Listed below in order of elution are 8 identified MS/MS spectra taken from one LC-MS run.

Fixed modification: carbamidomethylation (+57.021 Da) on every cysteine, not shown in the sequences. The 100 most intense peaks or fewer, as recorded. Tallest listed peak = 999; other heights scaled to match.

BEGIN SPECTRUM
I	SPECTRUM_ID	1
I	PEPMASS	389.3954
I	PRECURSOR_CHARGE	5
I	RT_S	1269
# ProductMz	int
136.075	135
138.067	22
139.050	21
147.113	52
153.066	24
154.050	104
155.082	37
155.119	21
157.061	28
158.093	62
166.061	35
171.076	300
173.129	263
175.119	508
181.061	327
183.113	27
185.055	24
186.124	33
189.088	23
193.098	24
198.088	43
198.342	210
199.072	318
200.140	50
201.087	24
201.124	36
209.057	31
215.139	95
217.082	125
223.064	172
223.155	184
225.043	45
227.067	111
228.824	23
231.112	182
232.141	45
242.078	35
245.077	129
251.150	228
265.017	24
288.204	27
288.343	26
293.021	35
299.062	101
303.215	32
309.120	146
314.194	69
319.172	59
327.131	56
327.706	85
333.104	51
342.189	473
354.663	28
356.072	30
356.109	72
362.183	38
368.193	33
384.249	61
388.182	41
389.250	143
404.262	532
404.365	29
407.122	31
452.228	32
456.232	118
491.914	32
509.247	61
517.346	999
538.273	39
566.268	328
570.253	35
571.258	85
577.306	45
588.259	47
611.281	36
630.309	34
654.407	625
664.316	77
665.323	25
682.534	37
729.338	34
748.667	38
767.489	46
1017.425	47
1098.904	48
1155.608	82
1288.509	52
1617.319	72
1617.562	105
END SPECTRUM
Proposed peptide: ESQDEAKGSDEIHITKR
Match confidence: very strong
Calculated monoisotopic mass: 1941.9392 Da | Mass error: +0.7 ppm | Neutral mass: 1941.941 Da | Residues whose order the peaks leave open: E1-S2, Q3-K7, G8-E11
What each peak is: 158.093 y1-NH3, 175.119 y1, 189.088 a2, 199.072 b2-H2O, 217.082 b2, 303.215 y2, 327.131 b3-H2O, 327.706 y5++, 384.249 y6++, 388.182 internal KGSD, 404.262 y3, 517.346 y4, 654.407 y5, 767.489 y6, 1155.608 y10

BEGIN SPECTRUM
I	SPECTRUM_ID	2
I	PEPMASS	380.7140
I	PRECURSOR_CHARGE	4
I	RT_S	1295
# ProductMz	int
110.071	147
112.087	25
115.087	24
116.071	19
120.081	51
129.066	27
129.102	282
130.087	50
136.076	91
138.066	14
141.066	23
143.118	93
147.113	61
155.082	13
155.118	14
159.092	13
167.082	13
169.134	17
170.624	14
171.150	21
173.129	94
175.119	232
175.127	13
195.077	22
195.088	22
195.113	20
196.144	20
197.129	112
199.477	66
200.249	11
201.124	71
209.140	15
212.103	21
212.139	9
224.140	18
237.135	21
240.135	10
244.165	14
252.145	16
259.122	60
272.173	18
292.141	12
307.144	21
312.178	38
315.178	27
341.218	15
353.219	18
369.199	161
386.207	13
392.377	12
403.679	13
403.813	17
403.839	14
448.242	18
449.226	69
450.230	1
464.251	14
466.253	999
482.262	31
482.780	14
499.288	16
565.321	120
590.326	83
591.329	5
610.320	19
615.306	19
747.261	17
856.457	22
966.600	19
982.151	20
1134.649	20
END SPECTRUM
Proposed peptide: QLKEQQTVVPGHR
Match confidence: very strong
Calculated monoisotopic mass: 1518.8267 Da | Mass error: +0.1 ppm | Neutral mass: 1518.827 Da | Residues whose order the peaks leave open: Q1-E4, Q5-T7
What each peak is: 110.071 imm. H, 112.087 imm. R-NH3, 155.082 internal PG, 169.134 internal VP-CO, 173.129 internal TV-CO, 175.119 y1, 195.088 internal GH, 197.129 internal VP, 201.124 internal TV, 224.140 b2-H2O, 292.141 internal PGH, 312.178 y2, 353.219 b3-NH3, 369.199 y3, 386.207 internal KEQ, 448.242 y4-H2O, 449.226 y4-NH3, 450.230 y4-NH3 iso1, 466.253 y4, 482.262 b4-NH3, 499.288 b4, 565.321 y5, 610.320 b5-NH3, 856.457 b7

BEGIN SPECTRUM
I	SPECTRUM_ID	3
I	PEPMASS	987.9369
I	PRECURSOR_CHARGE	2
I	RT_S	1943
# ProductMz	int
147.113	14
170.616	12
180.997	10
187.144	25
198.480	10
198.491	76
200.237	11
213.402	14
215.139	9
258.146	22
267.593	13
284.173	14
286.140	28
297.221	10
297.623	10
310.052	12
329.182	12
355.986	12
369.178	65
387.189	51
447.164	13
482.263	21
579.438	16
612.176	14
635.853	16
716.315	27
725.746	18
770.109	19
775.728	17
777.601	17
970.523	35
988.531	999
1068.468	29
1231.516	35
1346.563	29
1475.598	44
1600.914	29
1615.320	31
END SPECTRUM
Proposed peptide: DGLTLEDYNTHCSANHK
Match confidence: very strong
Calculated monoisotopic mass: 1973.8538 Da | Mass error: +2.8 ppm | Neutral mass: 1973.859 Da | Residues whose order the peaks leave open: D1-L3, D7-Y8, N9-H11, C12-N15
What each peak is: 147.113 y1, 187.144 internal LT-CO, 215.139 internal LT, 258.146 a3, 284.173 y2, 286.140 b3, 369.178 b4-H2O, 387.189 b4, 482.263 b5-H2O, 716.315 y6, 1068.468 y9, 1346.563 y11, 1475.598 y12

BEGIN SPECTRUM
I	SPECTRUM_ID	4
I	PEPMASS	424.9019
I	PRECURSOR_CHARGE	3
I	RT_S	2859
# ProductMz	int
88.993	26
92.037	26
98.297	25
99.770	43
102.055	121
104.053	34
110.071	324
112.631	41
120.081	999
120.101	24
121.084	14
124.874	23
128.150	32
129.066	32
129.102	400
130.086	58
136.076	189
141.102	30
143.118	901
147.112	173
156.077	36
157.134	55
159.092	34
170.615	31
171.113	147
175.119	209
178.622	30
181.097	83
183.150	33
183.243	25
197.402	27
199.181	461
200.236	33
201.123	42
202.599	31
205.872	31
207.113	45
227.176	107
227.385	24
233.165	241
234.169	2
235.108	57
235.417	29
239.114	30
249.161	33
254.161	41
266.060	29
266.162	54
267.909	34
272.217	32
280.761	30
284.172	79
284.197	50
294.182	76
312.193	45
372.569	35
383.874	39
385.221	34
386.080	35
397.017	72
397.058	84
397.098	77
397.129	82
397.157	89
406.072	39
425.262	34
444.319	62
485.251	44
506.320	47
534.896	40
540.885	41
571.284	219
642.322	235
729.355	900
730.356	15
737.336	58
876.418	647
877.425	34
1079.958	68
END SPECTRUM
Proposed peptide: GLLLFSAGETHK
Match confidence: very strong
Calculated monoisotopic mass: 1271.6874 Da | Mass error: -2.8 ppm | Neutral mass: 1271.684 Da | Residues whose order the peaks leave open: G1-L2, G8-E9
What each peak is: 102.055 imm. E, 110.071 imm. H, 120.081 imm. F, 121.084 imm. F iso1, 129.066 internal AG, 129.102 y1-H2O, 130.086 y1-NH3, 143.118 a2, 147.112 y1, 171.113 b2, 199.181 internal LL-CO, 207.113 internal FS-CO, 227.176 internal LL, 235.108 internal FS, 239.114 internal TH, 266.162 y2-H2O, 284.172 y2, 284.197 b3, 385.221 y3, 571.284 y5, 642.322 y6, 729.355 y7, 730.356 y7 iso1, 876.418 y8, 877.425 y8 iso1

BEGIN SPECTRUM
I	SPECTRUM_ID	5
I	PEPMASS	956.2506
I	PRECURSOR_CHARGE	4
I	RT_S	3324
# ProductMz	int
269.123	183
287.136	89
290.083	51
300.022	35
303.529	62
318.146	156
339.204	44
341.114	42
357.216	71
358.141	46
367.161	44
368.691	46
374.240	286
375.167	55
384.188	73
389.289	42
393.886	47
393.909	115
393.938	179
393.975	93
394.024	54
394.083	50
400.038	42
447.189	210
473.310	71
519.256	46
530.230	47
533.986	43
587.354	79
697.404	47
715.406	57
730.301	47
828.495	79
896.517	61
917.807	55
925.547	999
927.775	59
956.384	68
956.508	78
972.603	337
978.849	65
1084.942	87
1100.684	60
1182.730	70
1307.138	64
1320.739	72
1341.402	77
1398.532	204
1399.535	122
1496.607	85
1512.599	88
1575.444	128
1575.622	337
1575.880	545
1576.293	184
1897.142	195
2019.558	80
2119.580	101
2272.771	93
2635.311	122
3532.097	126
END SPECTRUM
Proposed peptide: ATNPYGECSTTCQVDIKPARPPVIIQPLQNVNLK
Match confidence: strong
Calculated monoisotopic mass: 3820.9604 Da | Mass error: +3.4 ppm | Neutral mass: 3820.973 Da | Residues whose order the peaks leave open: A1-N3, Y5-K17, P18-Q26, N32-K34
What each peak is: 269.123 b3-H2O, 287.136 b3, 318.146 internal PYG, 339.204 internal IQP, 357.216 y3-NH3, 367.161 b4-NH3, 374.240 y3, 375.167 internal NPY, 384.188 b4, 447.189 internal PYGE, 473.310 y4, 530.230 b5-NH3, 587.354 y5, 715.406 y6, 828.495 y7, 925.547 y8, 1897.142 y17

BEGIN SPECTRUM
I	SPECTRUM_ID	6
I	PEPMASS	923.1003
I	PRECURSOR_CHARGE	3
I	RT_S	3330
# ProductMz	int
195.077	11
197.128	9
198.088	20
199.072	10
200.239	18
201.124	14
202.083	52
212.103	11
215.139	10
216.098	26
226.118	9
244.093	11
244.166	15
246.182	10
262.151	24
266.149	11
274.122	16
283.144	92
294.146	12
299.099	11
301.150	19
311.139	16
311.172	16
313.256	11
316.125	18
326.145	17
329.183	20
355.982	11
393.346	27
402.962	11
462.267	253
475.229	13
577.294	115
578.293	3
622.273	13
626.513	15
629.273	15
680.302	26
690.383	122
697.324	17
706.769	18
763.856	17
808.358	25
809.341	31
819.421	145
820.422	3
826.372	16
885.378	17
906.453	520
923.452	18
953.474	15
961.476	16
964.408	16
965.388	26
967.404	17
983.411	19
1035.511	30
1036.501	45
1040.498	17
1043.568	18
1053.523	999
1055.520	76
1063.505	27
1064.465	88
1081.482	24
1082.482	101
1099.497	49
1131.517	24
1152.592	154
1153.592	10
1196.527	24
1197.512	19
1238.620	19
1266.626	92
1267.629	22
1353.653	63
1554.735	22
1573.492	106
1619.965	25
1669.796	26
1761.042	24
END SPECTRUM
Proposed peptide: QSLSSGHESSVNSNSNVFSELDSLSR
Match confidence: very strong
Calculated monoisotopic mass: 2766.2693 Da | Mass error: +3.5 ppm | Neutral mass: 2766.279 Da | Residues whose order the peaks leave open: Q1-S2, S4-H7, S9-V11, S13-N14, S23-L24, S25-R26
What each peak is: 198.088 b2-H2O, 199.072 b2-NH3, 201.124 internal SL, 202.083 internal NS, 216.098 b2, 262.151 y2, 301.150 internal SVN, 311.172 b3-H2O, 316.125 internal NSN, 329.183 b3, 462.267 y4, 577.294 y5, 578.293 y5 iso1, 680.302 b7-NH3, 690.383 y6, 697.324 b7, 808.358 b16++, 809.341 b8-NH3, 819.421 y7, 820.422 y7 iso1, 826.372 b8, 906.453 y8, 983.411 b10-NH3, 1035.511 y9-H2O, 1036.501 y9-NH3, 1053.523 y9, 1081.482 b11-H2O, 1082.482 b11-NH3, 1099.497 b11, 1152.592 y10, 1153.592 y10 iso1, 1196.527 b12-NH3, 1266.626 y11, 1267.629 y11 iso1, 1353.653 y12, 1554.735 y14

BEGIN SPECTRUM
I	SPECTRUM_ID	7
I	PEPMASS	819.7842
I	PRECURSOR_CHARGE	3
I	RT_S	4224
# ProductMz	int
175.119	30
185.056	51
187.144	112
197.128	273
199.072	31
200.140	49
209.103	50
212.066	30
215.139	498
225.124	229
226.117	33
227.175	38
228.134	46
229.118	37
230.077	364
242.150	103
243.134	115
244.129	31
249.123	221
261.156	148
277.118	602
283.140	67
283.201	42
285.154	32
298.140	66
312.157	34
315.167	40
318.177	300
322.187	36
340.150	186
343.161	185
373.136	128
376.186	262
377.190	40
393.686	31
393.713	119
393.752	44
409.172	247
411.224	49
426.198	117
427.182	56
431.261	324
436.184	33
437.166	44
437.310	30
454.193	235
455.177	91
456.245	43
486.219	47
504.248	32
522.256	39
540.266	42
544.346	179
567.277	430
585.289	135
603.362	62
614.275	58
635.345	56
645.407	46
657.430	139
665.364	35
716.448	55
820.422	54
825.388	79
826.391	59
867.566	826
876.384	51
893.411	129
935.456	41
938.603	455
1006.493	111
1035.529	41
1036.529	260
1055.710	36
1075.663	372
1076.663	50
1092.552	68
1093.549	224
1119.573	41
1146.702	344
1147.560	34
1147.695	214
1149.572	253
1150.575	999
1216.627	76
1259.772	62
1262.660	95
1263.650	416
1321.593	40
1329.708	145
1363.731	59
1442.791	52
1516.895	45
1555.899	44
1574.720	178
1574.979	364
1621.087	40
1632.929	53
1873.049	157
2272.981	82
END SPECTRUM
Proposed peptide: ELDNLLQDEQIAHAPILILGNK
Match confidence: very strong
Calculated monoisotopic mass: 2456.3275 Da | Mass error: +1.3 ppm | Neutral mass: 2456.331 Da | Residues whose order the peaks leave open: E1-L2, D3-L5, L6-D8, E9-I11, P15-I16, N21-K22
What each peak is: 215.139 a2, 225.124 b2-H2O, 243.134 b2, 244.129 y2-NH3, 261.156 y2, 285.154 internal LGN, 318.177 y3, 340.150 b3-H2O, 343.161 internal LDN, 373.136 internal QDE, 431.261 y4, 437.310 internal PILI, 454.193 b4-H2O, 455.177 b4-NH3, 456.245 internal LDNL, 486.219 internal LQDE, 544.346 y5, 567.277 b5-H2O, 585.289 b5, 657.430 y6, 867.566 y8, 938.603 y9, 1075.663 y10, 1076.663 y10 iso1, 1146.702 y11, 1516.895 y14, 1873.049 y17
Likely interfering peptide: FEVLGGPICLETFR, 2+, precursor 819.42. Ions: 175.119 y1, 277.118 b2, 322.187 y2, 376.186 b3, 665.364 y5, 825.388 y6, 1035.529 y8, 1092.552 y9, 1149.572 y10, 1262.660 y11

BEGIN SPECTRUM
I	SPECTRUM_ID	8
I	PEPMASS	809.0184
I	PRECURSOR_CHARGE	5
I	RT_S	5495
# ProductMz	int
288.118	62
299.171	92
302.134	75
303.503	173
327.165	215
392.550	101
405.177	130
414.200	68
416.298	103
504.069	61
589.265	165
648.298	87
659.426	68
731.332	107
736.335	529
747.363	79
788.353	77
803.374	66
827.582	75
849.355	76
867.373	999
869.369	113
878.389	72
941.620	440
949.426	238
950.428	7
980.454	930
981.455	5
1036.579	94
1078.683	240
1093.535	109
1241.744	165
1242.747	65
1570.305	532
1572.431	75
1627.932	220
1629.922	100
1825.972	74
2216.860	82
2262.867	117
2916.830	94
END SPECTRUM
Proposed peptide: LAM(ox)QEFMILPTGASSFTEAMQIGTEVYHNLKAVIKR
Match confidence: strong
Calculated monoisotopic mass: 4040.0574 Da | Mass error: -0.4 ppm | Neutral mass: 4040.056 Da | Residues whose order the peaks leave open: L1-E5, P10-I22, G23-V26, L30-V33, I34-R36
What each peak is: 288.118 internal GTE, 299.171 internal QIG, 302.134 internal TEA, 327.165 internal PTGA, 405.177 internal QEF, 414.200 internal PTGAS, 416.298 y3, 589.265 b5, 736.335 b6, 803.374 b7-CH4SO, 827.582 y7, 849.355 b7-H2O, 867.373 b7, 941.620 y8, 980.454 b8, 981.455 b8 iso1, 1078.683 y9, 1093.535 b9, 1241.744 y10, 1242.747 y10 iso1, 1627.932 y14

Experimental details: The sample material stems from Schistosoma mansoni. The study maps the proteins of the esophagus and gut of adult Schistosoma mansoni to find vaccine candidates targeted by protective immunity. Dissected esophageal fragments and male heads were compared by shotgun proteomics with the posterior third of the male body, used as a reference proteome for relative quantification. The sample: material: esophageal fragment; time: adult, 45 days after mouse infection. The sample was digested using trypsin.